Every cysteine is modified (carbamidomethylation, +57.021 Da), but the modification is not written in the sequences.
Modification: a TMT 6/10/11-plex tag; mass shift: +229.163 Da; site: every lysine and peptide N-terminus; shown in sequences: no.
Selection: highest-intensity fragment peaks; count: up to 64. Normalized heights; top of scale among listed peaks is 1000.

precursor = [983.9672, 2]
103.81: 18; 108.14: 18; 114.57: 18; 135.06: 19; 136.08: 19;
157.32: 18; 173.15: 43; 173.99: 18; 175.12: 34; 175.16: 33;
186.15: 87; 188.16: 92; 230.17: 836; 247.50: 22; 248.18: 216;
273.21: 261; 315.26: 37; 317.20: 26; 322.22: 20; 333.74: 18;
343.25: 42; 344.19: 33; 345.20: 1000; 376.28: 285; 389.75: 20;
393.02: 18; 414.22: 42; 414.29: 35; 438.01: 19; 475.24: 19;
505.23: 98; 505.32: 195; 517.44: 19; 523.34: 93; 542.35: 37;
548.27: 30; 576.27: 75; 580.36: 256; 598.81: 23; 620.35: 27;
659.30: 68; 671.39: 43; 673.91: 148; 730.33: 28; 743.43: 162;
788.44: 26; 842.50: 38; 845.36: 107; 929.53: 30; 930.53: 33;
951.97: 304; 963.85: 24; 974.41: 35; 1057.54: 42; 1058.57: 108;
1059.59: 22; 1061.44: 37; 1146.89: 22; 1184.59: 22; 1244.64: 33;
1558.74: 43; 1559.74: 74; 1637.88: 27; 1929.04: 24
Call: N[Deamidated]CAM[Oxidation]ADESVYGFK (99%)
Calculated monoisotopic mass: 1965.9218 Da
Intensity explained: 66%
Cleavages seen: 11 of 12
Protein match: Titin (Ttn, A2ASS6)
Labelled peaks: 376.28 [y1]; 523.34 [y2]; 580.36 [y3]; 743.43 [y4]; 842.50 [y5]; 929.53 [y6]; 1058.57 [y7]; 1244.64 [y9]; 345.20 [b1]; 505.23 [b2]; 576.27 [b3]; 1558.74 [y12-CH4SO]; 659.30 [b4-CH4SO]; 845.36 [b6-CH4SO]; 974.41 [b7-CH4SO]; 1061.44 [b8-CH4SO]; 317.20 [a1]; 548.27 [a3]; 951.97 [p-CH4SO^2]; 136.08 [immonium Y]; 230.17 [intact tag]; 930.53 [y6 isotope]; 1559.74 [y12-CH4SO isotope]

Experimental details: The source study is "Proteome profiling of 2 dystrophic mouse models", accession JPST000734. The sample originates from Mus musculus. The peptides come from proteins digested with trypsin. Note that the data were acquired on Q Exactive with HCD fragmentation.